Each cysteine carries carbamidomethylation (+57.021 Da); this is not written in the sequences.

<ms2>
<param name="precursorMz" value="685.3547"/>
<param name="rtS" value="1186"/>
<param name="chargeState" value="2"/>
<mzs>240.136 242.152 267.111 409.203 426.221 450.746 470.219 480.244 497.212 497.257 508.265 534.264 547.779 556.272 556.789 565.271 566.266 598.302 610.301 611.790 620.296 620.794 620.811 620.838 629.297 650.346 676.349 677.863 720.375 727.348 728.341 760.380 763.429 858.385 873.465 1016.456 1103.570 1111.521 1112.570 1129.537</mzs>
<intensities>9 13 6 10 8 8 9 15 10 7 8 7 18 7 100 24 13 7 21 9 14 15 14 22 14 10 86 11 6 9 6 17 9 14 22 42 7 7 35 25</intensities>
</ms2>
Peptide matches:
1) EKPDHLAVAFDK - 99%
Mass error: -6.5 ppm | Matched intensity: 51% | Bonds covered: 8 of 11 | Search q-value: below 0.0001 | Precursor neutral mass: 1368.695 Da | Stretches of unproven order: A7-V8, F10-K12
Fragment annotation: 409.203 is y3 | 480.244 is y4 | 650.346 is y6 | 763.429 is y7 | 450.746 is y8 2+ | 508.265 is y9 2+ | 1112.570 is y10 | 556.789 is y10 2+ | 620.838 is y11 2+ | 470.219 is b4 | 720.375 is b6 | 547.779 is y10-H2O 2+ | 240.136 is b2-H2O | 676.349 is p-H2O 2+ | 534.264 is int. PDHLA
Likely also present: LQLGTMETANHR (2+, m/z 685.84): 426.221 is y3 | 497.257 is y4 | 598.302 is y5 | 727.348 is y6 | 858.385 is y7 | 1016.456 is y9 | 1129.537 is y10

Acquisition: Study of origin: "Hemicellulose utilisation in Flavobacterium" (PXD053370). Material from Flavobacterium sp. F52 was analysed. The sample: strain: DSM2064 (UW101); material: whole cells; medium: minimal A medium with xyloglucan. Digestion: trypsin. Instrument | Orbitrap Fusion.